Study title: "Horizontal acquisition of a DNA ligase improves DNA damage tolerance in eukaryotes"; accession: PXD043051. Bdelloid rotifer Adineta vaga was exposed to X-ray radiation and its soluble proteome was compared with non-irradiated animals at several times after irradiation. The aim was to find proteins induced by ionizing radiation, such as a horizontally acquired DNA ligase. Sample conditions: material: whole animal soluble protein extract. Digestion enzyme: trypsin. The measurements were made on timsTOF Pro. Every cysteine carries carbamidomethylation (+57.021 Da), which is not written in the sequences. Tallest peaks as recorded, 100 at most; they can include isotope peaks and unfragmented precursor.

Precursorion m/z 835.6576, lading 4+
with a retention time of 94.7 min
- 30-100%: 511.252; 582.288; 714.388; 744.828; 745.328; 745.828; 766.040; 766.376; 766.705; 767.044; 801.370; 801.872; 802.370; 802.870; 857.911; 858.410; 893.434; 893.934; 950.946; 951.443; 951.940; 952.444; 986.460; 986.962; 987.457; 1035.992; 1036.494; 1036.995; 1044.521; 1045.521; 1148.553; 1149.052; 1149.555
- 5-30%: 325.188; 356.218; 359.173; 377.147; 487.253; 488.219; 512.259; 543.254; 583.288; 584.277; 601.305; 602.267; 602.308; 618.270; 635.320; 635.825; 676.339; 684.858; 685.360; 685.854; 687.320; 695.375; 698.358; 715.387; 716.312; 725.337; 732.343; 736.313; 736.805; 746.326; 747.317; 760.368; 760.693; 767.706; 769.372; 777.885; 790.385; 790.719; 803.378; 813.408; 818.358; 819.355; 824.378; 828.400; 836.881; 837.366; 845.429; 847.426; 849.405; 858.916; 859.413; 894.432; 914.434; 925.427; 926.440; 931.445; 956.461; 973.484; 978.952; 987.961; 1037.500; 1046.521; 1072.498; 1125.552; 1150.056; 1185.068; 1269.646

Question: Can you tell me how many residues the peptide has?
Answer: 29 amino acid residues.

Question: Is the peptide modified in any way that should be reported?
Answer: No reportable modification.

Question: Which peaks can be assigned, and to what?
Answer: PQV internal 325.188, b3 356.218, MNL internal 359.173, b4 487.253, LEMN internal 488.219, PQVAD internal 511.252, PQVAD internal isotope 512.259, PQVADA internal 582.288, PQVADA internal isotope 583.288, b5-NH3 584.277, b5 601.305, y9++ 602.267, y5 687.320, b6 714.388, b6 isotope 715.387, y11++ 716.312, y12-NH3++ 736.313, y12++ 744.828, y12++ isotope 745.328, y12++ 2nd isotope 745.828, y12++ 3rd isotope 746.326, y20+++ 766.040, y20+++ isotope 766.376, y20+++ 2nd isotope 766.705, y20+++ 3rd isotope 767.044, y13++ 801.370, y13++ isotope 801.872, y13++ 2nd isotope 802.370, y13++ 3rd isotope 802.870, y6 824.378, b7-NH3 828.400, b7 845.429, y14-NH3++ 849.405, y14++ 857.911, y14++ isotope 858.410, y14++ 2nd isotope 858.916, y14++ 3rd isotope 859.413, y15++ 893.434, y15++ isotope 893.934, y15++ 2nd isotope 894.432, y7 925.427, y16++ 950.946, y16++ isotope 951.443, y16++ 2nd isotope 951.940, y16++ 3rd isotope 952.444, b8-NH3 956.461, b8 973.484, y17++ 986.460, y17++ isotope 986.962, y17++ 2nd isotope 987.457, y17++ 3rd isotope 987.961, y18++ 1035.992, y18++ isotope 1036.494, y18++ 2nd isotope 1036.995, y18++ 3rd isotope 1037.500, b9 1044.521, b9 isotope 1045.521, b9 2nd isotope 1046.521, y8 1072.498, y20++ 1148.553, y20++ isotope 1149.052, y20++ 2nd isotope 1149.555, y20++ 3rd isotope 1150.056, b11 1269.646

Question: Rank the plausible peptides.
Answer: LLEMNLMQAPQVADAILGNNMFTHYDRPH
Certainty: firm
Alternatives: none

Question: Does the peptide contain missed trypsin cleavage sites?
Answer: Count: 0.

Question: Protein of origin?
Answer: Clathrin heavy chain (EDS130_LOCUS14754, A0A814GMG4, Adineta ricciae), residues 584 to 612 (other genes whose proteins hold it: 13).